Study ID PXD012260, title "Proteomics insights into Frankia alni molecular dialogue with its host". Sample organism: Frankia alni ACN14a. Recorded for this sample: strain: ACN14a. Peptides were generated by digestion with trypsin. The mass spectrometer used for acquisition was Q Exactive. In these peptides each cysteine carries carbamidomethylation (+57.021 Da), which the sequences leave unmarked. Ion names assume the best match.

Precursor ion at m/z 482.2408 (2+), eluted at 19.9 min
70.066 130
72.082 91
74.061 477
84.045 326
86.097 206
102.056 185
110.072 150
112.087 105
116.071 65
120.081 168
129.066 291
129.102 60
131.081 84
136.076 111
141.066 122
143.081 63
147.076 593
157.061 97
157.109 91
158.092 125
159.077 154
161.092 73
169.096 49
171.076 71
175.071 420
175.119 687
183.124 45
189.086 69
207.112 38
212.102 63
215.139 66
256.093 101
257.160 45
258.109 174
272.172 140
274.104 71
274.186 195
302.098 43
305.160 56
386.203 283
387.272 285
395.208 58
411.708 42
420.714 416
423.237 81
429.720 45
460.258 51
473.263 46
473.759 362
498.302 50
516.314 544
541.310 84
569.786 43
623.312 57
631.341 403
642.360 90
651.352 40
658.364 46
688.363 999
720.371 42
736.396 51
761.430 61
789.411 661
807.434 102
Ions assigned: 175.119 y1; 274.186 y2; 387.272 y3; 516.314 y4; 631.341 y5; 688.363 y6; 789.411 y7; 395.208 y7^2; 175.071 b2; 157.109 y1-H2O; 158.092 y1-NH3; 257.160 y2-NH3; 498.302 y4-H2O; 386.203 y7-H2O^2; 429.720 y8-H2O^2; 157.061 b2-H2O; 258.109 b3-H2O; 147.076 a2; 131.081 internal-TG-CO; 141.066 internal-TG-H2O; 159.077 internal-TG; 161.092 internal-ST-CO; 171.076 internal-ST-H2O; 189.086 internal-ST; 256.093 internal-TGD-H2O; 274.104 internal-TGD; 302.098 internal-GDE; 72.082 imm. V; 74.061 imm. T; 84.045 imm. E-H2O; 86.097 imm. L/I; 102.056 imm. E; 112.087 imm. R-NH3
Proposed peptide: SSTGDELVR (0.99)
PTMs: none | Molecular formula: C38H66N12O17 | Order not shown by the fragments: none